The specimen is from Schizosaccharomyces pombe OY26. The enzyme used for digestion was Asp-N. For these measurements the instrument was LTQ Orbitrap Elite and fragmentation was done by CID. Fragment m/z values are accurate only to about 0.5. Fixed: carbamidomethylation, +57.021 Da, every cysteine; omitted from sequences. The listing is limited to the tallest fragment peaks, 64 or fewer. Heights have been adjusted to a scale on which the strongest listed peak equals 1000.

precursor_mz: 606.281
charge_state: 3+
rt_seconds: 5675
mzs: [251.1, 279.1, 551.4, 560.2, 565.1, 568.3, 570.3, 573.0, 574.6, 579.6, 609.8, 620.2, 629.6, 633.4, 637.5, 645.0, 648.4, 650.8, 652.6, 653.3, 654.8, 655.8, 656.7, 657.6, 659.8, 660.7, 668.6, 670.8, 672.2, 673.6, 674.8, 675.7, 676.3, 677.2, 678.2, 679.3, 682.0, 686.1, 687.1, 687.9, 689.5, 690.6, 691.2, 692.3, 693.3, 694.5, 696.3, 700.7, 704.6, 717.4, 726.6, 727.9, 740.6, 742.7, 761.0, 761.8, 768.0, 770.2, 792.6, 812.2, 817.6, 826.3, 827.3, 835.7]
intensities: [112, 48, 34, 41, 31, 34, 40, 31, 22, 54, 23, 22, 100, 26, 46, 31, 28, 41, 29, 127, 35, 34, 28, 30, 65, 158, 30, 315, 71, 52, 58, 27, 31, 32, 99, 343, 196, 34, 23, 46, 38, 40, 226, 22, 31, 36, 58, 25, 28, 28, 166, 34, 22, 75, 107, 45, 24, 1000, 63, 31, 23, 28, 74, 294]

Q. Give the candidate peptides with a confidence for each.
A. DYSFFREGVRPEWE
Confidence in the match: very strong
Also possible: none found

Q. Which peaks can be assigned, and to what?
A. 251.1: a2, 279.1: b2, 560.2: y4, 629.6: b10++, 653.3: y10++, 678.2: b11++, 726.6: y11++, 761.0: y12-H2O++, 770.2: y12++, 835.7: b13++